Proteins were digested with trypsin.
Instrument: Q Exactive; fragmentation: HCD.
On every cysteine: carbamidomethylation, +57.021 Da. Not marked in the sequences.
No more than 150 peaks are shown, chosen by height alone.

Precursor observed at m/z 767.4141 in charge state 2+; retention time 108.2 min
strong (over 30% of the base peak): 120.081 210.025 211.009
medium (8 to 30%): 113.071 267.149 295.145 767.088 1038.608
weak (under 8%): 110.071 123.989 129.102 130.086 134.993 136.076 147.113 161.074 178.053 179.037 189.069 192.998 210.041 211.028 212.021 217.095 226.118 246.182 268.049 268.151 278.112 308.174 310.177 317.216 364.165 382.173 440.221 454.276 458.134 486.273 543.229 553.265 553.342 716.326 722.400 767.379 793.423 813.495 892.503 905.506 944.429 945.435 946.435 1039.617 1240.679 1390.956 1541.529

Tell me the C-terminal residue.
K = lysine.

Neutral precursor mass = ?
By the relation M = (m/z − 1.00728) × 2, M is 1532.814 Da.

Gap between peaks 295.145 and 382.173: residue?
Spacing 87.028 -> serine (S), residue mass 87.032.

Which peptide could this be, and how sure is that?
FFSNPQFLVHAVK
How sure: almost certain, 99%

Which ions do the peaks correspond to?
immonium H (110.07), immonium F (120.08), y_1-H2O (129.10), y_1-NH3 (130.09), y_1 (147.11), y_2 (246.18), a_2 (267.15), a_2 isotope (268.15), b_2 (295.15), y_3 (317.22), b_3-H2O (364.17), b_3 (382.17), y_4 (454.28), int(PQFL) (486.27), y_5 (553.34), int(PQFLVH) (722.40), y_7 (813.50), y_9 (1038.61), y_9 isotope (1039.62)

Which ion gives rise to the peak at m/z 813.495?
At m/z 813.495: y_7, corresponding to the last 7 residues (FLVHAVK), charge 1+.

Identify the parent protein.
Uncharacterized protein (LtaPh_2409100, A0A640KI98, Leishmania tarentolae), residues 382 to 394.